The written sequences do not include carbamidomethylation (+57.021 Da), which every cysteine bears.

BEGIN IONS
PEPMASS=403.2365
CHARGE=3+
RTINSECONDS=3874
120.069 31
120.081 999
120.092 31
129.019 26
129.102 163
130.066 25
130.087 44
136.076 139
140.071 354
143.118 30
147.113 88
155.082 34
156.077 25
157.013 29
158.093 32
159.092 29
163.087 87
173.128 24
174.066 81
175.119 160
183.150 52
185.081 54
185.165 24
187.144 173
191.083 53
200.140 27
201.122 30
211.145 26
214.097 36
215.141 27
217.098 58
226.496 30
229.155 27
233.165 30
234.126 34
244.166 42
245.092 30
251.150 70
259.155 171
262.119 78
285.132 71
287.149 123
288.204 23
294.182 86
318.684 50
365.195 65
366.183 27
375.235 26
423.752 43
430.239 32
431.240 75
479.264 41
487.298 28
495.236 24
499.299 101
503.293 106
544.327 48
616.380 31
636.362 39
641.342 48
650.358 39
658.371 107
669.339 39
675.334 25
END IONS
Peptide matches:
* TLFPLHPNLR (prob. 95%)
Modified residues: none | Calculated mass: 1206.6873 Da | Error: +0.3 ppm | Explained intensity: 34% | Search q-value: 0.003 | Measured neutral mass: 1206.688 Da
Interpreted peaks: y1 +R 175.119, y2 +L 288.204, y4 +PN 499.299, y5 +H 636.362, y5 2+ 318.684, y7 2+ +PL 423.752, b2 +TL 215.141, y1-NH3 158.093, a2 187.144, Imm-F 120.081

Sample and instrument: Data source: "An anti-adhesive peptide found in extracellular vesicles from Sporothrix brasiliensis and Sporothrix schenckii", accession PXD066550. Source organism: Sporothrix sp. Proteins were proteolysed with trypsin. Instrument: Orbitrap Exploris 480; fragmentation: HCD.